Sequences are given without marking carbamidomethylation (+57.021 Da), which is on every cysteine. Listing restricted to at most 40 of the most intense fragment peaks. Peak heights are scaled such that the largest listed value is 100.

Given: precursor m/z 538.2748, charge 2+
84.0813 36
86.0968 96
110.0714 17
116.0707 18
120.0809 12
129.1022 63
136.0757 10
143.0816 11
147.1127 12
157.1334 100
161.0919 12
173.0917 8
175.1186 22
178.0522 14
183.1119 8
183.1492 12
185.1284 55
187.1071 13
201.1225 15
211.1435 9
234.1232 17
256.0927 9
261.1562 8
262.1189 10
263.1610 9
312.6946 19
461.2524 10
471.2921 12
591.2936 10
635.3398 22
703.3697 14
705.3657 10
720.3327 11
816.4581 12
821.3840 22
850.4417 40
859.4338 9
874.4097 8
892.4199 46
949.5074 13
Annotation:
a2: 157.1334
imm L/I: 86.0968
y1-H2O: 129.1022
b2: 185.1284
imm K-NH3: 84.0813
y1: 147.1127
y3: 461.2524
y7-NH3: 874.4097
Assignment: ALATEEWQK
Confidence: high, 90%
Modifications: none
Chemical formula: C48H74N12O16
Calculated mass: 1074.5346 Da
Mass error: +0.4 ppm
Intensity explained: 45%
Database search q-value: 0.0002

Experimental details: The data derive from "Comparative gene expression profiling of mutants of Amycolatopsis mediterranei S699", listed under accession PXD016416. Source organism: Amycolatopsis mediterranei S699. Conditions of this sample: material: cells. enzyme=trypsin. Spectra were acquired on Q Exactive.